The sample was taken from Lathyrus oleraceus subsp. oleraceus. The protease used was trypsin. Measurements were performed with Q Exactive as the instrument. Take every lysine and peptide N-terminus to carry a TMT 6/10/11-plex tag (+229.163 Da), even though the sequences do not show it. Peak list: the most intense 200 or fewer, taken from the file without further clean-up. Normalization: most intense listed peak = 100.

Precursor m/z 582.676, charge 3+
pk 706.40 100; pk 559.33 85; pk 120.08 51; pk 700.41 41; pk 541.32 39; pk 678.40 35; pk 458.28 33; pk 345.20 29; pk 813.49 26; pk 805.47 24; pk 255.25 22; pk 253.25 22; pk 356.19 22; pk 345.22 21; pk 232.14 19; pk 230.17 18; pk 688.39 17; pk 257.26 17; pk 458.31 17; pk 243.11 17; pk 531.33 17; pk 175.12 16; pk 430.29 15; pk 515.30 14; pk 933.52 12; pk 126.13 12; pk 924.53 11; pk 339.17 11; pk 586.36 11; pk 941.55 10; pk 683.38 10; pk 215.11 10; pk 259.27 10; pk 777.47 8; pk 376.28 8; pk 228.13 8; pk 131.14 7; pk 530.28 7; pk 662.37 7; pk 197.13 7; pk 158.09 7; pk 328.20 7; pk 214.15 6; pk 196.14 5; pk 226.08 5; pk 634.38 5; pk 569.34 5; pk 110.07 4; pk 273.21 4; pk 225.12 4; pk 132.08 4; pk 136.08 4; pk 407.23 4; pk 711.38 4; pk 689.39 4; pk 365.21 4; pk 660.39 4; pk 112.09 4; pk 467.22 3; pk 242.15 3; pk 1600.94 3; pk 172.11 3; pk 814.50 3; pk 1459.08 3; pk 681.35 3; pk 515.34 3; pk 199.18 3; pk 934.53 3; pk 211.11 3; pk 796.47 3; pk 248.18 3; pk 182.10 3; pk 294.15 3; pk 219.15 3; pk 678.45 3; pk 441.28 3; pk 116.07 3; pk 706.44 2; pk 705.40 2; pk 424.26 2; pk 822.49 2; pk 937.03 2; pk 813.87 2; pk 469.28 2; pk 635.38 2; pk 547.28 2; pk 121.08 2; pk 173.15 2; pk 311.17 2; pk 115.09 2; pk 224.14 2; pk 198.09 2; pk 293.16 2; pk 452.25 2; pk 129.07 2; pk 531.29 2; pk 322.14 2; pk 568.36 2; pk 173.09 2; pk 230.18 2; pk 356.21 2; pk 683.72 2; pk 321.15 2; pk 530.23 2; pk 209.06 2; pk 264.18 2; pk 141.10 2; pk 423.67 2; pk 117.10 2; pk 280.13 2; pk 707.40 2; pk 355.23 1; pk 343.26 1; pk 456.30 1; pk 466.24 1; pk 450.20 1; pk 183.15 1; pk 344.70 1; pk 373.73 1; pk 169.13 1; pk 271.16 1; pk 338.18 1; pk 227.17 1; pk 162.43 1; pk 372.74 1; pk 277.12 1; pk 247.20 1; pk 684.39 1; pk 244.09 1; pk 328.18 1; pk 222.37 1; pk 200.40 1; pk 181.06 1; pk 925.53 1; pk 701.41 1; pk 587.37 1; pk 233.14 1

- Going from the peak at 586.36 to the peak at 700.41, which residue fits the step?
  Spacing 114.05 -> asparagine (N), residue mass 114.04.

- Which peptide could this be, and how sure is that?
  DLTFVQLNQLIGR, probability 99%

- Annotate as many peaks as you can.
  706.40 [b4]; 559.33 [b3]; 120.08 [imm(F)]; 700.41 [y6]; 541.32 [b3-H2O]; 678.40 [a4]; 458.28 [b2]; 345.20 [b1]; 813.49 [y7]; 805.47 [b5]; 356.19 [QLN internal]; 345.22 [y3]; 232.14 [y2]; 230.17 [cleaved tag]; 688.39 [b4-H2O]; 458.31 [y4]; 243.11 [NQ internal]; 531.33 [a3]; 175.12 [y1]; 430.29 [a2]; 933.52 [b6]; 126.13 [reporter ion]; 924.53 [y8-NH3]; 586.36 [y5]; 941.55 [y8]; 683.38 [y6-NH3]; 215.11 [y2-NH3]; 777.47 [a5]; 228.13 [VQ internal]; 131.14 [reporter ion]; 158.09 [y1-NH3]; 328.20 [y3-NH3]; 214.15 [QL-CO internal]; 569.34 [y5-NH3]; 689.39 [b4-H2O M+1]; 112.09 [imm(R-NH3)]; 242.15 [QL internal]; 814.50 [y7 M+1]; 199.18 [LI-CO internal]; 934.53 [b6 M+1]; 796.47 [y7-NH3]; 441.28 [y4-NH3]; 469.28 [LNQL internal]; 121.08 [imm(F) M+1]; 707.40 [b4 M+1]; 355.23 [QLI internal]; 227.17 [LI internal]; 684.39 [y6-NH3 M+1]; 925.53 [y8-NH3 M+1]; 701.41 [y6 M+1]; 587.37 [y5 M+1]; 233.14 [y2 M+1]

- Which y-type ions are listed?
  y1, y2, y3, y4, y5, y6, y7 and y8.

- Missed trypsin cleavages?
  Missed cleavages: none.

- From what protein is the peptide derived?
  Peptidase M16C associated domain-containing protein (KIW84_046508, A0A9D4XR61, Pisum sativum), residues 677 to 689.